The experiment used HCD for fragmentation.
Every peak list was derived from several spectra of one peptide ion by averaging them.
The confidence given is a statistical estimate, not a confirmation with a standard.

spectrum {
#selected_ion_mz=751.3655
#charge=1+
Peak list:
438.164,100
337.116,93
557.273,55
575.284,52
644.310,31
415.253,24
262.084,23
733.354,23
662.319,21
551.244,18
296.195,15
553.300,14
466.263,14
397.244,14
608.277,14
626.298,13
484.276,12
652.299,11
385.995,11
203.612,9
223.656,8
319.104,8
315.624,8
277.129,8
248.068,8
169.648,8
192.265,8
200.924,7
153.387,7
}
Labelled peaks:
mz,ion
248.068,C[Carbamidomethyl]S internal
262.084,TC[Carbamidomethyl] internal
319.104,y3-H2O
337.116,y3
397.244,b4-H2O
415.253,b4
438.164,y4
551.244,y5
557.273,b5-H2O
575.284,b5
644.310,b6-H2O
652.299,y6
662.319,b6
733.354,precursor-H2O
Shortlist:
1. VTITC[Carbamidomethyl]SA (confidence 0.99)
Modified residues: carbamidomethylation on C5